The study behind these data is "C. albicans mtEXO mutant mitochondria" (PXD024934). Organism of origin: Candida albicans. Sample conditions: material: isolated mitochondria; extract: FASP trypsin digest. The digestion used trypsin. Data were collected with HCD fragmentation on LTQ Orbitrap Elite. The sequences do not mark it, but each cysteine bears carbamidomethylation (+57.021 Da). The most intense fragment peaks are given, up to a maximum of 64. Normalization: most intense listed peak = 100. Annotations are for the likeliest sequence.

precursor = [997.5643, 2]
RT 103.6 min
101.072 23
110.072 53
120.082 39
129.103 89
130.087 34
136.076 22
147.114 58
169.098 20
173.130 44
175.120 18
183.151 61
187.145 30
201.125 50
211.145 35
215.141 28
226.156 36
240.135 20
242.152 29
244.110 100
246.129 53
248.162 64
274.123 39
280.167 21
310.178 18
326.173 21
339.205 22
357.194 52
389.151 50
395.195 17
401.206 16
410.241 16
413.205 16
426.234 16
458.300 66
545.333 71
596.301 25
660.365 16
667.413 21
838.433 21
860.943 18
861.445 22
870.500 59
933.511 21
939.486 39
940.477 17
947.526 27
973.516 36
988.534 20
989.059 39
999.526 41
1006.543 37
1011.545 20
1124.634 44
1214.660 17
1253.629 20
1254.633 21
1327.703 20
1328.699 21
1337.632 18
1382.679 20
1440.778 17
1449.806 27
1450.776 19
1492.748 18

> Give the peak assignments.
* 147.11 = y1
* 248.16 = y2
* 458.30 = y4
* 545.33 = y5
* 660.37 = y6
* 870.50 = y8
* 1327.70 = y12
* 933.51 = y17²⁺
* 226.16 = b2
* 667.41 = b6
* 1011.55 = b9
* 1124.63 = b10
* 1449.81 = b13
* 129.10 = y1-H2O
* 130.09 = y1-NH3
* 989.06 = precursor-NH3²⁺
* 326.17 = internal PLD
* 413.21 = internal PLDS
* 426.23 = internal PSIQ
* 101.07 = Imm-Q
* 1328.70 = y12 isotope

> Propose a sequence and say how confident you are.
1) KPSIQLNTELPLDSPLTK [0.99]

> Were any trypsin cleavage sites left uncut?
No, none.

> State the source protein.
cyanamide hydratase (CAALFM_C201450CA, Q5ALX7), residues 22 to 39.

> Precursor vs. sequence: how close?
That is an error of +2.3 ppm, since the calculated m/z is 997.5621.

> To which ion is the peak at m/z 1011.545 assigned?
Peak m/z 1011.545 -> b9: the first 9 residues (KPSIQLNTE), charge 1+.